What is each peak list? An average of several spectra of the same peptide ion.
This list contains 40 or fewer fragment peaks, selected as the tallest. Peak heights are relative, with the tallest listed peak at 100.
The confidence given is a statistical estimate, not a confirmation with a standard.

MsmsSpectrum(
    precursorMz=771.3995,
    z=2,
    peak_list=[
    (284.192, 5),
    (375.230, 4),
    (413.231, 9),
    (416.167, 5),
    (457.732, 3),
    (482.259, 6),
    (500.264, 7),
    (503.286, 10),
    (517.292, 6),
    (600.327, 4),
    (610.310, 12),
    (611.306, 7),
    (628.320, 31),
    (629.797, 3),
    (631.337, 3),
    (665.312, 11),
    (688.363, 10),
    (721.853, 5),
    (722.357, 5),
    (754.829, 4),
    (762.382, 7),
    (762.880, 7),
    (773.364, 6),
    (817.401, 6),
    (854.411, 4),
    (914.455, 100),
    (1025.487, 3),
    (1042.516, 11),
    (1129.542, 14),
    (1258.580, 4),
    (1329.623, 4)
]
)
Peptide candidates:
1. VLAESQPEGQGATVR (prob. 0.99)
Modified residues: none | Formula: C64H108N20O24 | Order taken from the database: G11-A12, T13-R15
Annotation:
  914.455 y9
  628.320 b6
  1129.542 y11
  610.310 b6-H2O
  1042.516 y10
  665.312 y13^2
  688.363 y7
  503.286 y5
  413.231 b4
  762.880 precursor-NH3^2
  500.264 b5
  762.382 precursor-H2O^2
  611.306 b6-H2O isotope
  817.401 y8
  482.259 b5-H2O
  284.192 b3
  722.357 y14^2 isotope
  416.167 internal AESQ
  721.853 y14^2
  600.327 a6
  854.411 b8
  1258.580 y12
  1329.623 y13
  375.230 y3
  631.337 y6
  629.797 y12^2
  457.732 y9^2
  1025.487 y10-NH3

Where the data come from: The material is from Zea mays. These are CID spectra.